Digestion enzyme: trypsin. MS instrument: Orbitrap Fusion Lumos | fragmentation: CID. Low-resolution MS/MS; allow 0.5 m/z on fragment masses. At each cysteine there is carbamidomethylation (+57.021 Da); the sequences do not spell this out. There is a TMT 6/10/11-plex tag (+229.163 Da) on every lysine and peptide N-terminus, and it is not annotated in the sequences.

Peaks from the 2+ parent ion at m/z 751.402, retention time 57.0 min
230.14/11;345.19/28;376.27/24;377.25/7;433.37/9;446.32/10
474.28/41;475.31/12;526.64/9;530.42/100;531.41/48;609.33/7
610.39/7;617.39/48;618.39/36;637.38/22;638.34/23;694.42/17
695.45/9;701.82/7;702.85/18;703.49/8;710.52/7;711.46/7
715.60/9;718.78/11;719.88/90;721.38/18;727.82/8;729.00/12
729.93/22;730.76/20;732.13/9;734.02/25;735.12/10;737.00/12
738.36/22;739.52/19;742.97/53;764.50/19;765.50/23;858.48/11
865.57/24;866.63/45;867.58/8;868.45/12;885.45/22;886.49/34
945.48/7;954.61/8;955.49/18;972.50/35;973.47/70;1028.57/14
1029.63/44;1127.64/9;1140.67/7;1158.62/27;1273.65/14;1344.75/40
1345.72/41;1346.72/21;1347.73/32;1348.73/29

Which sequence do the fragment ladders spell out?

The precursor ion (m/z 751.402, charge 2+) has a neutral mass of 1500.789 Da.

y ladder from the C-terminus, baseline water + proton = 19.018:
y1 376.27: +357.25 = K(+229.16)
y2 433.37: +57.10 = G
y3 530.42: +97.05 = P
y4 617.39: +86.97 = S
y5 764.50: +147.11 = F
y6 865.57: +101.07 = T
y7 1028.57: +163.00 = Y
MH+ exceeds the last y ion by 473.23, corresponding to a gap that could be D + E, or F + P, or L/I + M, or M(+15.99) + P, after taking off the terminal +229.16

b ladder, starting at 1.007 for a proton, read from the N-terminus:
b1 345.19: +344.18 = D with the terminal +229.16
b2 474.28: +129.09 = E
b3 637.38: +163.10 = Y
b4 738.36: +100.98 = T
b5 885.45: +147.09 = F
b6 972.50: +87.05 = S
The whole peptide (MH+ - H2O) lies 511.29 above the last b ion, matching a gap of unknown composition

Assigned peptide DEYTFSPGK, theoretical mass 1500.787 Da.

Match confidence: almost certain, 99%
Assignments:
345.19 → b_1
376.27 → y_1
377.25 → y_1 M+1
433.37 → y_2
446.32 → a_2
474.28 → b_2
475.31 → b_2 M+1
530.42 → y_3
609.33 → a_3
617.39 → y_4
637.38 → b_3
710.52 → a_4
738.36 → b_4
764.50 → y_5
865.57 → y_6
885.45 → b_5
972.50 → b_6
1028.57 → y_7
1140.67 → y_8-17